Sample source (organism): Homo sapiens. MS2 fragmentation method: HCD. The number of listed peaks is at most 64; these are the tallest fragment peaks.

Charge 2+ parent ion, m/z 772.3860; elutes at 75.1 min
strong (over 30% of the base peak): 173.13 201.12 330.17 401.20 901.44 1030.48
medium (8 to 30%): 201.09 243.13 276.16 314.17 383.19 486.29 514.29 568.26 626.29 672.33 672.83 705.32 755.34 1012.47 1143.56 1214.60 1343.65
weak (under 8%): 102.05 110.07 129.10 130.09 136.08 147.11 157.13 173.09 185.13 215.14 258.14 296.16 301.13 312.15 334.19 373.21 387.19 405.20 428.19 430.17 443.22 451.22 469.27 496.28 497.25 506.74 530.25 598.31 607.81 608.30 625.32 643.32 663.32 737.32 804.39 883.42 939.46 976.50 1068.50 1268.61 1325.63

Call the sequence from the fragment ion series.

The precursor m/z of 772.3860 at charge 2+ translates to a neutral mass of 1542.757 Da.

y ions, from the C-terminus, starting at water plus a proton (19.018):
y1 147.11: +128.09 = K
y2 276.16: +129.05 = E
y3 405.20: +129.04 = E
y4 568.26: +163.06 = Y
y5 705.32: +137.06 = H
y6 804.39: +99.07 = V
y7 901.44: +97.05 = P
y8 1030.48: +129.04 = E
y9 1143.56: +113.08 = L/I
y10 1214.60: +71.04 = A
y11 1343.65: +129.05 = E
Intact peptide (MH+) less the final y ion: 200.11 = a gap, perhaps L/I + S, or T + V

b series read N-terminus first; origin at a proton (1.007):
b2 201.12: +200.11 = a gap, perhaps L/I + S, or T + V
b3 330.17: +129.05 = E
b4 401.20: +71.03 = A
b5 514.29: +113.09 = L/I
b6 643.32: +129.03 = E
b 1268.61: +625.29 = unidentified residues
Gap from the last b ion to MH+ - H2O: 257.14 = a gap, perhaps E + K, or R + T

Sequence with mass gaps: {200.11}EALEPVHYEEK. L = Leu or Ile.

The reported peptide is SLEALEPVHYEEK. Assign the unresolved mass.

200.11 = SL (calculated 200.116)
Calculated mass 1542.757 Da; observed 1542.757 Da.

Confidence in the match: 99%
Annotated peaks: 901.44 is y7, 173.13 is a2, 201.12 is b2, 401.20 is b4, 330.17 is b3, 1030.48 is y8, 1143.56 is y9, 705.32 is y5, 1214.60 is y10, 1012.47 is y8-H2O, 568.26 is y4, 1343.65 is y11, 201.09 is internal EA, 383.19 is b4-H2O, 314.17 is internal LEA, 672.83 is y11++ iso1, 514.29 is b5, 672.33 is y11++, 243.13 is internal LE, 755.34 is internal PVHYEE, 486.29 is a5, 626.29 is internal PVHYE, 276.16 is y2, 147.11 is y1, 663.32 is y11-H2O++, 258.14 is y2-H2O, 496.28 is b5-H2O, 110.07 is H immonium, 102.05 is E immonium, 451.22 is y7++, 312.15 is b3-H2O, 185.13 is internal AL, 334.19 is internal PVH, 296.16 is internal LEA-H2O, 506.74 is y8-H2O++, 607.81 is y10++, 497.25 is internal PVHY, 883.42 is y7-H2O, 129.10 is y1-H2O, 130.09 is y1-NH3, 157.13 is internal AL-CO, 643.32 is b6, 387.19 is y3-H2O, 405.20 is y3, 301.13 is internal HY, 136.08 is Y immonium, 1325.63 is y11-H2O, 215.14 is internal LE-CO, 625.32 is b6-H2O, 443.22 is internal EALE, 804.39 is y6, 1268.61 is b11, 373.21 is a4, 430.17 is internal HYE